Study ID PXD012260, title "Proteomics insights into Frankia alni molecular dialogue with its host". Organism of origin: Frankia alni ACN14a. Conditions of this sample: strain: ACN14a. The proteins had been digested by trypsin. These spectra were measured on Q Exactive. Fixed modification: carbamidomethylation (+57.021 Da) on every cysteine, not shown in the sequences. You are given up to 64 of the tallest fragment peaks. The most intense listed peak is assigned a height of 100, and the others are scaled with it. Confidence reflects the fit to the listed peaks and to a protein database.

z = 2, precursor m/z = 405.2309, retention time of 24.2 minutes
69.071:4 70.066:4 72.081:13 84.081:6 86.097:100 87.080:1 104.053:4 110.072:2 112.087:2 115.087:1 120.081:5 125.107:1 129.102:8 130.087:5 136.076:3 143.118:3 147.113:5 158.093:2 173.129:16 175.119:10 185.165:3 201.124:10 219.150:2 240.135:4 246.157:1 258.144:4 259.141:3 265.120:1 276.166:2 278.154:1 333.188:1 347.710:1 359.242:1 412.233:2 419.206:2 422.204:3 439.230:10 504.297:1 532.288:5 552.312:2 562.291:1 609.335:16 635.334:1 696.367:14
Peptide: ISGIYTR, probability 99%
Modified residues: none
Elemental formula: C36H60N10O11
Calculated monoisotopic mass: 808.4443 Da
Error: +3.6 ppm
Share of listed intensity explained: 71%
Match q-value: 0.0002
Observed mass: 808.447 Da
Fragment matches: 175.119 y1, 276.166 y2, 439.230 y3, 552.312 y4, 609.335 y5, 696.367 y6, 201.124 b2, 258.144 b3, 635.334 b6, 158.093 y1-NH3, 259.141 y2-NH3, 422.204 y3-NH3, 240.135 b3-H2O, 173.129 a2, 265.120 internal YT, 86.097 L/I immonium, 112.087 R-NH3 immonium, 136.076 Y immonium